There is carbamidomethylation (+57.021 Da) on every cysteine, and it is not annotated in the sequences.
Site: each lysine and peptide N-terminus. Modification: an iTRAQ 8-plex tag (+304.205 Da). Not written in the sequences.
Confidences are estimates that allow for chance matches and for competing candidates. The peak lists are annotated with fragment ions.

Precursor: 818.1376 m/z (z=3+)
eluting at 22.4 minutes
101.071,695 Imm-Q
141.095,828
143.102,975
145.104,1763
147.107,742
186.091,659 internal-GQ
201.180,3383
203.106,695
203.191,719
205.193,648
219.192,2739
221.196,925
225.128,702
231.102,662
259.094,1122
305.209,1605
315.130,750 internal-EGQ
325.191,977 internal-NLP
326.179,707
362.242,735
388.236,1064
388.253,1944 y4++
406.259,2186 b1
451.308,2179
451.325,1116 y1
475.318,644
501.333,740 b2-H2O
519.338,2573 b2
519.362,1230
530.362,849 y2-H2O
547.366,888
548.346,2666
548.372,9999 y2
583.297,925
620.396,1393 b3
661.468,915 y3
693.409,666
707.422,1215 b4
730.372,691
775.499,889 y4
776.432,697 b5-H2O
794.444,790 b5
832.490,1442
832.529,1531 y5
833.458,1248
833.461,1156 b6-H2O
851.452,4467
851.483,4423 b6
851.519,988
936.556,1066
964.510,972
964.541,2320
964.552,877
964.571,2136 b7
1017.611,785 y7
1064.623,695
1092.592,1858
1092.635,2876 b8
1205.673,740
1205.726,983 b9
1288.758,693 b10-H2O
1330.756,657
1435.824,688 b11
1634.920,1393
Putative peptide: TITSSGIQLTEGQGNLPK [near certain]
Molecular formula: C92[13C]14H182N28[15N]2O35 | Theoretical neutral mass: 2451.3794 Da | Error: +4.7 ppm | Matched intensity: 47% | Bond coverage: 15 of 17 | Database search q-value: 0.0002 | Organism: Arachis hypogaea

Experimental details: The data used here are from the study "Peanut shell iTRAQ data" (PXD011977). The sample analysed here came from Arachis hypogaea. Sample details: run type: fraction series; material: shell; extract: high-pH reversed-phase peptide fraction; itraq channels: mixed treatment conditions. Digestion protease: trypsin. Data were collected on TripleTOF 5600.